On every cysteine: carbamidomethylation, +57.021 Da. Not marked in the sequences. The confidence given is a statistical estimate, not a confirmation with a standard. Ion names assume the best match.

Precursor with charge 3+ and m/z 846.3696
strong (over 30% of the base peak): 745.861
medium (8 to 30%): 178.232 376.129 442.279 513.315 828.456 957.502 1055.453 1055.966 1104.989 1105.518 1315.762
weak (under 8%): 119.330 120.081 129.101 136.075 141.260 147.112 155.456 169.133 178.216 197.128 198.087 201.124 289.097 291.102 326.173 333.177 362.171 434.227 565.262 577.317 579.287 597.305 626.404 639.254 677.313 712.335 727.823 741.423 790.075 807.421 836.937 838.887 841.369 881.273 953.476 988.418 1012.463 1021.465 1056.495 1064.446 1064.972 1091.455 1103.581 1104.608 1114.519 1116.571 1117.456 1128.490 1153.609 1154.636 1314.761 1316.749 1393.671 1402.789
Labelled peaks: 120.081 imm F | 129.101 y1-H2O | 147.112 y1 | 333.177 y3 | 434.227 y4 | 565.262 y5 | 639.254 y10++ | 712.335 y6 | 841.369 y7 | 988.418 y8 | 1117.456 y9
Best candidate: VIQNEFTLGEECEM(+15.99)EFMTGEK, 90%
Mods: oxidation on M14 | Precursor mass error: +2.4 ppm | Intensity explained: 11% | Bonds covered: 9 of 20 | Observed mass: 2536.087 Da

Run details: Protein cleavage by trypsin. Recorded with HCD fragmentation (instrument: Orbitrap Fusion Lumos).